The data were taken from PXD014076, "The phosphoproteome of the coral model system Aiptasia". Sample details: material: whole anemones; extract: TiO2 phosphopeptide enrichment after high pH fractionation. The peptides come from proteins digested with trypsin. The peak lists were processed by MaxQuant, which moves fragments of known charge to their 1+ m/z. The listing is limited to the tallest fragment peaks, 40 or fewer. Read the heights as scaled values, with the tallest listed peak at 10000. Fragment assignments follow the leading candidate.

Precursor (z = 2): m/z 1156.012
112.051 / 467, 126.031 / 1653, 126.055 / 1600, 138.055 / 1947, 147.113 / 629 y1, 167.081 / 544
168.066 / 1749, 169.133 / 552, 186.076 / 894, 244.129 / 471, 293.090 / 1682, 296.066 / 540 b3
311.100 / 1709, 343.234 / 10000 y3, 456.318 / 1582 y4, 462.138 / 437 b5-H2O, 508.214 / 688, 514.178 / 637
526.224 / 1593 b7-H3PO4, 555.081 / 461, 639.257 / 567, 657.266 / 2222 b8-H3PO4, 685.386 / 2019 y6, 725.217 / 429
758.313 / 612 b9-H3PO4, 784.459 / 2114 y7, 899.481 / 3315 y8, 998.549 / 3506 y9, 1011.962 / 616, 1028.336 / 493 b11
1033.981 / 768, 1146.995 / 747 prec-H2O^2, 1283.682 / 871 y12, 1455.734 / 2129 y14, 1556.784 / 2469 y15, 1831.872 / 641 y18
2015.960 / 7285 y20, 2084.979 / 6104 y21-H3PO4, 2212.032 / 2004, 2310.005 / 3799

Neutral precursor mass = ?
2310.009 Da, which is the difference m/z − 1.00728 multiplied by 2.

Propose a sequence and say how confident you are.
#1 AGS[Phospho]PSGSMTGDEGVVDVNDIPVK	0.99

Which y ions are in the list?
y1, y3, y4, y6, y7, y8, y9, y12, y14, y15, y18 and y20.

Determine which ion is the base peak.
m/z 343.234 is labelled y3, which refers to the last 3 residues (PVK), charge 1+.

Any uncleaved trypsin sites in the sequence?
Missed sites: 0.